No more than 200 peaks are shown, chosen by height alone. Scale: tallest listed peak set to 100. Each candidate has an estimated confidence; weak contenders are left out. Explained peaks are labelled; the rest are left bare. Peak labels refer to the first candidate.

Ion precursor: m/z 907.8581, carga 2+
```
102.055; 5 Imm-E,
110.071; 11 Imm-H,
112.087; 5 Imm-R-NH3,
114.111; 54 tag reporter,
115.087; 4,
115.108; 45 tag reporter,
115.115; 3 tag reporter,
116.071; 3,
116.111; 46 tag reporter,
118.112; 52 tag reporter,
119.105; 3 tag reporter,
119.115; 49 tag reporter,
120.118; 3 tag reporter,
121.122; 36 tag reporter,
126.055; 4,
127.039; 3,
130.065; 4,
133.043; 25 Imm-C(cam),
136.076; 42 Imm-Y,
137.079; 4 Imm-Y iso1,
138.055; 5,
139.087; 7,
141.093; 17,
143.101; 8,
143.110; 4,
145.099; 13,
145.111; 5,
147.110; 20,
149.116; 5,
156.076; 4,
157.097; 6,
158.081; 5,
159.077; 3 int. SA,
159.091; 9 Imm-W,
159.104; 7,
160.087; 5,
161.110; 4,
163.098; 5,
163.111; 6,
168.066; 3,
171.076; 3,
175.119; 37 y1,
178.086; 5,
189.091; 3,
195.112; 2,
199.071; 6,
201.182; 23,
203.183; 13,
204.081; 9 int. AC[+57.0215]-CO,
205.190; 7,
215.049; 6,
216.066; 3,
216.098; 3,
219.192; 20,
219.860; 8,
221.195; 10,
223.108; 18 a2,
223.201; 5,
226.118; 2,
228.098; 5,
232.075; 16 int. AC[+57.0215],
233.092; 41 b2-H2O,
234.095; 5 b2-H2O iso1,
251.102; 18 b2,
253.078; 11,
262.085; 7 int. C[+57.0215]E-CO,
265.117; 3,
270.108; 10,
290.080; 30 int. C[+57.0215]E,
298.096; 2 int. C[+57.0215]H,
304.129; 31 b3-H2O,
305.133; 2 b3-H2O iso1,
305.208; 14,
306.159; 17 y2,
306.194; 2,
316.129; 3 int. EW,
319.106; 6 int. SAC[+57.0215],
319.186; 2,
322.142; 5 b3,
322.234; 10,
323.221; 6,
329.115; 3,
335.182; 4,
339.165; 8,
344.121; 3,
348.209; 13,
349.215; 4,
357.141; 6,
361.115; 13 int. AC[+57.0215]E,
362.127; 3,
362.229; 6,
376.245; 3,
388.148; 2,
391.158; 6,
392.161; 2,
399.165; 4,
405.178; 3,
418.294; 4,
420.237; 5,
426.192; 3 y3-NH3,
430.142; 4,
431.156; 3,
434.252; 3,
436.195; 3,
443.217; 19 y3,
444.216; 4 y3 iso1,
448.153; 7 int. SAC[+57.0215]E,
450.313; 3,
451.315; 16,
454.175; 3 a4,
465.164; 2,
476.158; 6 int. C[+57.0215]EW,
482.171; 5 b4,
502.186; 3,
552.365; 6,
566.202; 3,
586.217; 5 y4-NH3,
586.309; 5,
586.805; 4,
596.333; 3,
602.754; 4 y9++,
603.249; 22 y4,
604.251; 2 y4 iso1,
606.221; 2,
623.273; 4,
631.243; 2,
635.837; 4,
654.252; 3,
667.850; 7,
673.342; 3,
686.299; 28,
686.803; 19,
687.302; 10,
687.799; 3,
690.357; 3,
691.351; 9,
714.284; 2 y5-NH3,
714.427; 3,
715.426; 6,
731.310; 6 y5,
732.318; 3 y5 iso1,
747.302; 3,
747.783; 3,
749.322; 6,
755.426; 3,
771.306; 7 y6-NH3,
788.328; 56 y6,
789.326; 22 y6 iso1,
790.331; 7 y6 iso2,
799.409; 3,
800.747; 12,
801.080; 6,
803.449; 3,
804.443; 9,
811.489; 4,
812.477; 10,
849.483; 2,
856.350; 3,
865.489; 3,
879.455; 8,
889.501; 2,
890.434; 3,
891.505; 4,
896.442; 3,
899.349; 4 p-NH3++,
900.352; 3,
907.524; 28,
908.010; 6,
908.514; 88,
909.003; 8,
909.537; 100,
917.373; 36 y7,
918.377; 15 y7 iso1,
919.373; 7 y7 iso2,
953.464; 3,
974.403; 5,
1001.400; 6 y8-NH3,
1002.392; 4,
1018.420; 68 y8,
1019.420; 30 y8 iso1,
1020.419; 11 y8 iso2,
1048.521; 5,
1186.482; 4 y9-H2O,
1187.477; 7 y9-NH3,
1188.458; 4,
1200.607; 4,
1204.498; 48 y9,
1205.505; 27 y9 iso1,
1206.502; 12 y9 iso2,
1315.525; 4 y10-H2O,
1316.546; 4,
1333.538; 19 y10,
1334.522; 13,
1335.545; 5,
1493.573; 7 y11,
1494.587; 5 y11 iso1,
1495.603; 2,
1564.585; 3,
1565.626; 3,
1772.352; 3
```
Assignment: YSAC[+57.0215]EWTEGQC[+57.0215]HMR (confidence 99%)
Mods: carbamidomethylation on C4 and carbamidomethylation on C11
Molecular formula: C74H107N23O25S3
Calculated mass: 1813.6971 Da
Precursor error: +2.5 ppm
Share of listed intensity explained: 55%
Bond coverage: 12 of 13
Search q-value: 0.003
From protein: Alpha glucosidase (C7M84_014136, A0A423SUA5)
Taxon: Penaeus vannamei
Order not fixed by the main ion series: Y1-S2

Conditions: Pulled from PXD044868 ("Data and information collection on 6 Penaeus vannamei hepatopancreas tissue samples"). Biological source: Penaeus vannamei. The sample was digested using trypsin. Instrument of acquisition: Q Exactive HF.